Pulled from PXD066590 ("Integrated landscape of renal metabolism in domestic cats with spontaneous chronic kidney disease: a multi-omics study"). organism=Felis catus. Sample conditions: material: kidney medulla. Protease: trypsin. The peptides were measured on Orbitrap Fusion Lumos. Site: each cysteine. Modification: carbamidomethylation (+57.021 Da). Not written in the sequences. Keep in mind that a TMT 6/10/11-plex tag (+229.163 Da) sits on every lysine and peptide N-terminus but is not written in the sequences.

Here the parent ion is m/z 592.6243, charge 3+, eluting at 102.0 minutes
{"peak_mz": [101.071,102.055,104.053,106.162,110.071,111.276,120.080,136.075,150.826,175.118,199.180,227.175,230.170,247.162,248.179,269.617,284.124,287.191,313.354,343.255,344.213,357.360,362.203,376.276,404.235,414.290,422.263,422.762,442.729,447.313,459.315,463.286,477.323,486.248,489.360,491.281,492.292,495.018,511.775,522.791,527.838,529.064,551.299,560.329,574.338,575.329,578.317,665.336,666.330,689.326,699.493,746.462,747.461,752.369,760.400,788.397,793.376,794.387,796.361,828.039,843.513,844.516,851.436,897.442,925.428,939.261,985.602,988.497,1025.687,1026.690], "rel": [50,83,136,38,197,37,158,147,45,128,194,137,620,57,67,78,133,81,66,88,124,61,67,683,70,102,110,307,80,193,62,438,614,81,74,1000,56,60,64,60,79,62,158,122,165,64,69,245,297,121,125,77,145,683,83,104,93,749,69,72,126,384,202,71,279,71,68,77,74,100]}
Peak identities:
mz,ion
101.071,imm. Q
104.053,imm. M
120.080,imm. F
175.118,y1
230.170,cleaved tag
404.235,b2
551.299,b3
665.336,y6
666.330,b4
752.369,y7
794.387,b5
851.436,y8
925.428,b6
Assignment: SSFDQMVSGASFQR (0.99)
Modifications: only the fixed ones
Monoisotopic mass: 1774.8511 Da
Precursor mass error: -0.0 ppm
Share of listed intensity explained: 32%
Bonds covered: 8 of 13
Residues whose order the peaks leave open: S1-S2, G9-Q13